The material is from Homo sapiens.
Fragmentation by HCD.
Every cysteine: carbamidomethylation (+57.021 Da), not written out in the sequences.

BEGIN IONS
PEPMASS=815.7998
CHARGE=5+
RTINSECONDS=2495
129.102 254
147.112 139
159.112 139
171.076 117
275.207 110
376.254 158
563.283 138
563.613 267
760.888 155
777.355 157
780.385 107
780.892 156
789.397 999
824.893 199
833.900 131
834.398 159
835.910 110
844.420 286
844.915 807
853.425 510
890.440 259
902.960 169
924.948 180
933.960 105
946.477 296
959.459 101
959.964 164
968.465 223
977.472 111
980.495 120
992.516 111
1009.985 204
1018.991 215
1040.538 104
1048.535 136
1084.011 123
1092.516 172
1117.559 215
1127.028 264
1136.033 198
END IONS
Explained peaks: 789.40 -> y14++; 844.92 -> y15-NH3++; 853.43 -> y15++; 946.48 -> y17++; 844.42 -> y15-H2O++; 1127.03 -> b21-H2O++; 890.44 -> b16++; 129.10 -> y1-H2O+; 968.47 -> b18-H2O++; 1018.99 -> b19-H2O++; 1117.56 -> y9+; 824.89 -> b15-H2O++; 1136.03 -> b21++; 924.95 -> b17-H2O++; 1092.52 -> b20++; 902.96 -> y16++; 834.40 -> b15++ M+1; 376.25 -> y3+; 777.36 -> b14++; 780.89 -> y14-H2O++ M+1; 760.89 -> y13++; 147.11 -> y1+; 833.90 -> b15++; 1084.01 -> b20-NH3++; 980.50 -> y8+; 171.08 -> b2-H2O+; 977.47 -> b18++; 275.21 -> y2+; 780.39 -> y14-H2O++; 933.96 -> b17++
Shortlist: {"STQTAEDKEEPLHSIISSTESVQGSTSKHEFQAETKK": 0.90}
Molecular formula: C171H276N48O67
Share of listed intensity explained: 83%
Source protein: Heat shock protein 75 kDa, mitochondrial (TRAP1, Q12931)
Location: 60-96
Measured neutral mass: 4073.963 Da